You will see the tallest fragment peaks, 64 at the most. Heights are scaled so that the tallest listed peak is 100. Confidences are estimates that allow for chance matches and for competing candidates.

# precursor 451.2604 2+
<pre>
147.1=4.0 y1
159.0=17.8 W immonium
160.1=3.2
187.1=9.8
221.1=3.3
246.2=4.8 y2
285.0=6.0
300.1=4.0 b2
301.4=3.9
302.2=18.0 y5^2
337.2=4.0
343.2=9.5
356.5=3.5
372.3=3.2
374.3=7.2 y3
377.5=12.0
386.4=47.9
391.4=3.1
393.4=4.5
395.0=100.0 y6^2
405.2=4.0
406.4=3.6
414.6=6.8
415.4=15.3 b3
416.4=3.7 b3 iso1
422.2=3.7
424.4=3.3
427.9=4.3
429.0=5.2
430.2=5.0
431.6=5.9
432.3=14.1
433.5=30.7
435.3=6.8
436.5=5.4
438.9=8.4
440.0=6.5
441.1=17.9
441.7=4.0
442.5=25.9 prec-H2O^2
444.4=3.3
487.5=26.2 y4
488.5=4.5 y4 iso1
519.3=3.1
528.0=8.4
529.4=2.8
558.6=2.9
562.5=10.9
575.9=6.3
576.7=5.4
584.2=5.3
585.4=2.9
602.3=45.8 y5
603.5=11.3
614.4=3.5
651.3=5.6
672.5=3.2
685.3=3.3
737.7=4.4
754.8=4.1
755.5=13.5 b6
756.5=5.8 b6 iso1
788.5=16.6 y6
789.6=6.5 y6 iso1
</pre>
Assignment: (ac)-AWDLKVK (99%)
Calculated mass: 900.5069 Da | Error: -0.7 ppm | Bonds covered: 6 of 6 | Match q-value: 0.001 | Protein match: Ubiquitin-like protein ISG15 (Isg15, Q64339) | Taxon: Mus musculus | Measured neutral mass: 900.506 Da | Stretches of unproven order: none

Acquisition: Source organism: Mus musculus. Sample conditions: run type: fraction series; material: bone marrow-derived macrophage conditioned medium; medium: serum-free medium; time: 24 hours culture; extract: SDS-PAGE gel slices, in-gel trypsin digest. The protease used was trypsin. Data were collected on LTQ Orbitrap. Fragment m/z values are accurate only to about 0.5.